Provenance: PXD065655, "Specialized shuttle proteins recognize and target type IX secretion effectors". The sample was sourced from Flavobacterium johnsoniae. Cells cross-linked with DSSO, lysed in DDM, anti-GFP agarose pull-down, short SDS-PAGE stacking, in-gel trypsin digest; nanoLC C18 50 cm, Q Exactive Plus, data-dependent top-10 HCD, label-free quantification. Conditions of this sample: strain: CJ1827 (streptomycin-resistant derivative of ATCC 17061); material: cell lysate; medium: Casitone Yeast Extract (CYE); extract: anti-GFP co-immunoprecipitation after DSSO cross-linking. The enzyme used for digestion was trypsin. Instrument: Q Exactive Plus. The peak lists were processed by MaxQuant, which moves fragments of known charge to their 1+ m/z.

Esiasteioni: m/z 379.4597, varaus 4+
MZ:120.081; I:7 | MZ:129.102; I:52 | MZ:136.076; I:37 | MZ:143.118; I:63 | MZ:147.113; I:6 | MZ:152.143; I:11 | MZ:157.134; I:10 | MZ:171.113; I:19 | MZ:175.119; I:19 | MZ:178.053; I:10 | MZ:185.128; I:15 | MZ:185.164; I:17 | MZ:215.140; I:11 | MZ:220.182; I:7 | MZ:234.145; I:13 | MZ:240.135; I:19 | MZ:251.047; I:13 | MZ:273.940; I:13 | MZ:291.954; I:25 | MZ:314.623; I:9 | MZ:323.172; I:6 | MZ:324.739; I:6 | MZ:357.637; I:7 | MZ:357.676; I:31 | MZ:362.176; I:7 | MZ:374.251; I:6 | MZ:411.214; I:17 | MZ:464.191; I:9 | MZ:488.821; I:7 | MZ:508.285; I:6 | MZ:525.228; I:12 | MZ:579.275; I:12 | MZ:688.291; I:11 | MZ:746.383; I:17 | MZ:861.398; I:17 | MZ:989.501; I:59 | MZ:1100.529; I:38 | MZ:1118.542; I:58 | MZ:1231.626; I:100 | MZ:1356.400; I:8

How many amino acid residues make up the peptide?
13 amino acid residues.

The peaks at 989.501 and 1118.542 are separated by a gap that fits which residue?
Difference 129.041, in line with glutamate (E) (residue mass 129.043).

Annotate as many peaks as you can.
175.119  y1 +R
374.251  y3 +AK
746.383  y6 +NEE
861.398  y7 +D
989.501  y8 +K
1118.542  y9 +E
1231.626  y10 +I
411.214  y10³⁺
185.128  b2 +IA
1100.529  y9-H2O
157.134  a2
143.118  internal-AV-CO
171.113  internal-AV

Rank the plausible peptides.
IAVIEKDNEEAKR - almost certain

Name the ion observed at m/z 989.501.
m/z 989.501 corresponds to y8, i.e. the last 8 residues (KDNEEAKR), charge 1+.

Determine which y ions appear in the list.
y1, y3, y6, y7, y8, y9 and y10.

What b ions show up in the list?
b2.

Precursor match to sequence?
Error in ppm: -0.2 (calculated m/z 379.4598).